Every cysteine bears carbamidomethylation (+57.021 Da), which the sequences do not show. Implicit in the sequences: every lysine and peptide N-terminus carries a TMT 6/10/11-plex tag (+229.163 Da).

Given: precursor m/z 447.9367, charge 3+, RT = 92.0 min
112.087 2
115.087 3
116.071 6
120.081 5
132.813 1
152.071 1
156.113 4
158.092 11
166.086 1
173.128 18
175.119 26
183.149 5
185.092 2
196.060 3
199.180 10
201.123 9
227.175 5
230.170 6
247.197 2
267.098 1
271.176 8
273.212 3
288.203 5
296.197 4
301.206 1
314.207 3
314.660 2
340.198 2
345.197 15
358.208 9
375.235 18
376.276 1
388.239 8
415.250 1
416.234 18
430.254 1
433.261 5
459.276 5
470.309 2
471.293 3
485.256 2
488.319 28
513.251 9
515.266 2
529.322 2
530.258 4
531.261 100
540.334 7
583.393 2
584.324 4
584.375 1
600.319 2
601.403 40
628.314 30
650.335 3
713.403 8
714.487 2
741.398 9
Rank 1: DADPILISLR
Confidence in the match: 99%
Not ruled out: none in contention
Modified residues: only the fixed ones; Theoretical neutral mass: 1340.7867 Da; Matched intensity: 84%; Bonds covered: 9 of 9; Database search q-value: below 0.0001; From protein: Coronin-1B (CORO1B, Q9BR76); Order not fixed by the main ion series: none
Labelled peaks: 112.087 (imm R-17); 158.092 (y1-17); 173.128 (IS-28 internal); 175.119 (y1); 199.180 (IL-28 internal); 201.123 (IS internal); 227.175 (IL internal); 230.170 (whole tag); 271.176 (y2-17); 288.203 (y2); 296.197 (LIS-18 internal); 301.206 (y5(2+)); 314.207 (LIS internal); 345.197 (b1); 358.208 (y3-17); 375.235 (y3); 388.239 (a2); 416.234 (b2); 470.309 (y4-18); 471.293 (y4-17); 488.319 (y4); 513.251 (b3-18); 531.261 (b3); 583.393 (y5-18); 584.375 (y5-17); 600.319 (a4); 601.403 (y5); 628.314 (b4); 713.403 (a5); 714.487 (y6); 741.398 (b5)

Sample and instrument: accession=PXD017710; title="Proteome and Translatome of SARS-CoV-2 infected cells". The sample originates from Homo sapiens. The protease used was trypsin. Instrument: Q Exactive HF; fragmentation: HCD.